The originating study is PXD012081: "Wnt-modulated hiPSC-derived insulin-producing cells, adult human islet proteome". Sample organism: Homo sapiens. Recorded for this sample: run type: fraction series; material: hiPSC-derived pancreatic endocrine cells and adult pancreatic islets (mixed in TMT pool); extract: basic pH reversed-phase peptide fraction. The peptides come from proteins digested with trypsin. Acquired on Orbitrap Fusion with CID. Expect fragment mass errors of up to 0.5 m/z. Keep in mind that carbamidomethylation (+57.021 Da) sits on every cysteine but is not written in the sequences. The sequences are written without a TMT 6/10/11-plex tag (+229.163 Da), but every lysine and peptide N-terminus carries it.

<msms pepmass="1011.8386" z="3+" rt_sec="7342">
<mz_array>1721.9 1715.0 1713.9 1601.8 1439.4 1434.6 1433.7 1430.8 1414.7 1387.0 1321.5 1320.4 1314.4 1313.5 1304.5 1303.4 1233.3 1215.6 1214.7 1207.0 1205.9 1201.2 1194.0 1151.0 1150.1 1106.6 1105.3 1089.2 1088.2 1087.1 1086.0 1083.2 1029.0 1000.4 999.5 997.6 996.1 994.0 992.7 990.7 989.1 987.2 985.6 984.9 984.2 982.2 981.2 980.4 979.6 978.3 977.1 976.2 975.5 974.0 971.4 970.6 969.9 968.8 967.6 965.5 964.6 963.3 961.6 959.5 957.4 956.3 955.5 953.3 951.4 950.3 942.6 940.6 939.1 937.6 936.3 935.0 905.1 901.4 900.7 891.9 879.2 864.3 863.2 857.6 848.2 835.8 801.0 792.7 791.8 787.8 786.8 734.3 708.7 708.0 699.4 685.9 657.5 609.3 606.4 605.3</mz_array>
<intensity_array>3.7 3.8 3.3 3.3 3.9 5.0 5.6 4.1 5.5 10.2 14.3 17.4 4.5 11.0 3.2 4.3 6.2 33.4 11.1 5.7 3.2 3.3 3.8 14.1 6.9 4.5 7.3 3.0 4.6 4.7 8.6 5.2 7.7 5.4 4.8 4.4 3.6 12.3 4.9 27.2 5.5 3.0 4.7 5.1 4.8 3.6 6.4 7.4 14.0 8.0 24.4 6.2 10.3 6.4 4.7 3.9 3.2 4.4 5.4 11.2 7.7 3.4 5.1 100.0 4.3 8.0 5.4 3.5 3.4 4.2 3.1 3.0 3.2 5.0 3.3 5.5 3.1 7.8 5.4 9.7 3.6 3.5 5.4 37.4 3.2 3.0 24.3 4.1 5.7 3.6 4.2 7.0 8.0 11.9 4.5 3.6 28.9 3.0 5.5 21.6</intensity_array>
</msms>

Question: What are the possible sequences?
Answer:
  KYEMTSDTWLSQQNEEPVFSR - confident

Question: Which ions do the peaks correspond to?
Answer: y8-18 959.5, b10^2 857.6, b7^2 657.5, y8 977.1, b9^2 801.0, y5 605.3, y11 1320.4, y11 13C 1321.5, b15^2 1151.0, b8^2 708.0, b7 1313.5, b19^2 1387.0, b11-18^2 891.9, b14^2 1086.0, b12-17^2 or b12-18^2 956.3, y9 1105.3, y6 734.3, y10 1233.3, y12 1433.7, b8 1414.7, y5 13C 606.4, y7 863.2, y12 13C 1434.6, b7 13C 1314.4, y7 13C 864.3

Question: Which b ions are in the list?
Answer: b7, b8, b9, b10, b14, b15 and b19.